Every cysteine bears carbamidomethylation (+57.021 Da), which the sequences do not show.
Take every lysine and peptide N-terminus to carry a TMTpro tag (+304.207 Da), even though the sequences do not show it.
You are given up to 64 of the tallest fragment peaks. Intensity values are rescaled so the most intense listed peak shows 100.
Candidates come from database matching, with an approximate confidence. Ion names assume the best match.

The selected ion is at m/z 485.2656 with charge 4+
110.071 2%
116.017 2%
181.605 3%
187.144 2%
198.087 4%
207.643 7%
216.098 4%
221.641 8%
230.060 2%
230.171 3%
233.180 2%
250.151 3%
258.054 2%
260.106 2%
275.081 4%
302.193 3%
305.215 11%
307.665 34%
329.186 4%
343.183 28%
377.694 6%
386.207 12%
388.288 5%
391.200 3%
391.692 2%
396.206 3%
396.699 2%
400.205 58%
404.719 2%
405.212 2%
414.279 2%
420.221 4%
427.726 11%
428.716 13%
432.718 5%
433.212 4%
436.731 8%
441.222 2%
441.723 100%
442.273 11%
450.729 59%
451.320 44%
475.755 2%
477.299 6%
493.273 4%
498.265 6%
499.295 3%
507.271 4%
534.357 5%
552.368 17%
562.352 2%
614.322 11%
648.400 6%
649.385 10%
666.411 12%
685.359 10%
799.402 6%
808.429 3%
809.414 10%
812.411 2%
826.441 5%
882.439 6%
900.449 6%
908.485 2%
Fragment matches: [(441.723, "b6-H2O^2+"), (450.729, "b6^2+"), (400.205, "b5^2+"), (451.320, "y1"), (307.665, "b3^2+"), (343.183, "b4^2+"), (552.368, "y2"), (666.411, "y3"), (442.273, "b1"), (614.322, "b3"), (305.215, "intact tag"), (649.385, "y3-NH3"), (685.359, "b4"), (809.414, "y4-NH3"), (221.641, "b1^2+"), (799.402, "b5"), (498.265, "b7-H2O^2+"), (882.439, "b6-H2O"), (648.400, "y3-H2O"), (900.449, "b6"), (826.441, "y4"), (534.357, "y2-H2O"), (275.081, "internal CN"), (507.271, "b7^2+"), (198.087, "internal NT-H2O"), (216.098, "internal NT"), (808.429, "y4-H2O"), (391.200, "b5-H2O^2+"), (250.151, "b2^2+"), (499.295, "b2"), (414.279, "a1"), (405.212, "y4-NH3^2+"), (260.106, "internal VC"), (404.719, "y4-H2O^2+"), (391.692, "b5-NH3^2+"), (908.485, "y5-NH3"), (110.071, "H immonium")]
Candidate: HGDANTIVCNTK 0.99
Mods: only the fixed ones; Elemental formula: C69[13C]14H138N20[15N]4O26S; Cleavages seen: 11 of 11; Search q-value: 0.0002; From protein: Galectin-1 (Lgals1, P16045); Protein's organism: Mus musculus; Observed mass: 1937.033 Da; Order taken from the database: none

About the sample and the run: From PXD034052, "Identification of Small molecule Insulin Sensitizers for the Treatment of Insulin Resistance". Sample: Mus musculus. Conditions of this sample: multiplex: pooled TMTpro-16plex channels of mixed experimental conditions. Proteolysis was carried out with trypsin. The measurements used Orbitrap Eclipse as the mass spectrometer and HCD for fragmentation.